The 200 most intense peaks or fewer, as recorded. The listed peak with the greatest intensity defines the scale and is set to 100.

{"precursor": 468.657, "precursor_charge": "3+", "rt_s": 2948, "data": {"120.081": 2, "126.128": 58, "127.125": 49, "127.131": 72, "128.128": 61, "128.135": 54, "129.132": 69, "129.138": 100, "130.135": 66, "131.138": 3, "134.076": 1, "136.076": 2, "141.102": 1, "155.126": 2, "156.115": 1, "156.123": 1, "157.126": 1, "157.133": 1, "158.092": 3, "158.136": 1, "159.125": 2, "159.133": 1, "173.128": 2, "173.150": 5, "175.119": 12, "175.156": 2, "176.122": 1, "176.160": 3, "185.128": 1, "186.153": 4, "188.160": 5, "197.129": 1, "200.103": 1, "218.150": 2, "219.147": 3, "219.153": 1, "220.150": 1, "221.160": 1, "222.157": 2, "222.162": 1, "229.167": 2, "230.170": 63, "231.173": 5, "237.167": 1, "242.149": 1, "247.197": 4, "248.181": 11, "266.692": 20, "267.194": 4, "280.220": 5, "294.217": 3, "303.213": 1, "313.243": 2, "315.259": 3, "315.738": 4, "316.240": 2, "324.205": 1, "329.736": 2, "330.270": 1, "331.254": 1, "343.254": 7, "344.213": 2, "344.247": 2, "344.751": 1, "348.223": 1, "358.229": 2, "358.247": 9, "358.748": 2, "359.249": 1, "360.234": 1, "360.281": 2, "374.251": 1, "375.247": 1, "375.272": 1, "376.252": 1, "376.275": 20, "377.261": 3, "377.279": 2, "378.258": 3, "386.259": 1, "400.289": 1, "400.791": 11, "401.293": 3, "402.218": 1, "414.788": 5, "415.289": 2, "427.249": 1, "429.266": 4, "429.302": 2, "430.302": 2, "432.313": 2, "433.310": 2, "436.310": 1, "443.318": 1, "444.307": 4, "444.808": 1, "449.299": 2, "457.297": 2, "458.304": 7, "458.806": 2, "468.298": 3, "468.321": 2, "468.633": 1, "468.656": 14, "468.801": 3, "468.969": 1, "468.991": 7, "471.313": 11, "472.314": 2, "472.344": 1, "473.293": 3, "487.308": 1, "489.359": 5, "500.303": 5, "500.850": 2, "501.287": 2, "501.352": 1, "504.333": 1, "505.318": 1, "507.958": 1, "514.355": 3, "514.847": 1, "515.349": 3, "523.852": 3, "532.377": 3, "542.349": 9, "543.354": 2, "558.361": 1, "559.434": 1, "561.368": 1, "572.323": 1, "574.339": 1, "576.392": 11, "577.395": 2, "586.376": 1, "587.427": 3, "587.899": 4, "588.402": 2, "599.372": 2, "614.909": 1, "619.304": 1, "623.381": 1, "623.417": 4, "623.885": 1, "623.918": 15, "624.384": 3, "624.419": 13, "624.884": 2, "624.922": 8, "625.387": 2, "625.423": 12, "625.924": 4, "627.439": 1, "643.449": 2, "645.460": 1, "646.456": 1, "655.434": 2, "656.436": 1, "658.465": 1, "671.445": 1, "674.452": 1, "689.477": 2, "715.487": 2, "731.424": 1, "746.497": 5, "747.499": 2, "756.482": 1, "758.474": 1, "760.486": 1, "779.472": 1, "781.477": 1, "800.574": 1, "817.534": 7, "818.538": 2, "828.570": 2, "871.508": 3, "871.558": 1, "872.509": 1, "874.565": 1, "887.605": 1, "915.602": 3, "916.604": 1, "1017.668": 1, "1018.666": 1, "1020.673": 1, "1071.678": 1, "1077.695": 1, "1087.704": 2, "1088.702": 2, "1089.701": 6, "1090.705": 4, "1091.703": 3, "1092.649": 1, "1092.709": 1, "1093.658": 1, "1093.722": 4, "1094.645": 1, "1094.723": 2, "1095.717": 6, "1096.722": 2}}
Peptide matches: {"(+229.16)-K(+229.16)AGLSLK(+229.16)": "99%"}
Elemental formula: C56[13C]12H121N12[15N]3O15
Calculated monoisotopic mass: 1402.9480 Da
Explained intensity: 64%
Bonds covered: 6 of 6
From protein: 3-ketoacyl-CoA thiolase, mitochondrial (Acaa2, Q8BWT1)
Position in protein: 306-312
Taxon: Mus musculus
Order not shown by the fragments: none
Peak labels:
376.275	y1
489.359	y2
576.392	y3
689.477	y4
746.497	y5
817.534	y6
587.427	b1
294.217	b1²⁺
658.465	b2
329.736	b2²⁺
715.487	b3
358.247	b3²⁺
828.570	b4
414.788	b4²⁺
915.602	b5
458.304	b5²⁺
514.847	b6²⁺
449.299	b5-H2O²⁺
559.434	a1
800.574	a4
887.605	a5
468.656	parent³⁺
242.149	int AGL
230.170	tag ion
126.128	tag reporter
127.125	tag reporter
127.131	tag reporter
128.128	tag reporter
128.135	tag reporter
129.132	tag reporter
129.138	tag reporter
130.135	tag reporter
131.138	tag reporter
231.173	tag ion+i
358.748	b3²⁺+i
359.249	b3²⁺+2i
377.279	y1+i
415.289	b4²⁺+i
458.806	b5²⁺+i
468.991	parent³⁺+i
577.395	y3+i
747.499	y5+i
818.538	y6+i
916.604	b5+i

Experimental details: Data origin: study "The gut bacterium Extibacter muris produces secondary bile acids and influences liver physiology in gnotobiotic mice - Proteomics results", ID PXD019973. This one is from Mus musculus. Recorded for this sample: material: liver. Protein cleavage by trypsin. Spectra from Q Exactive HF.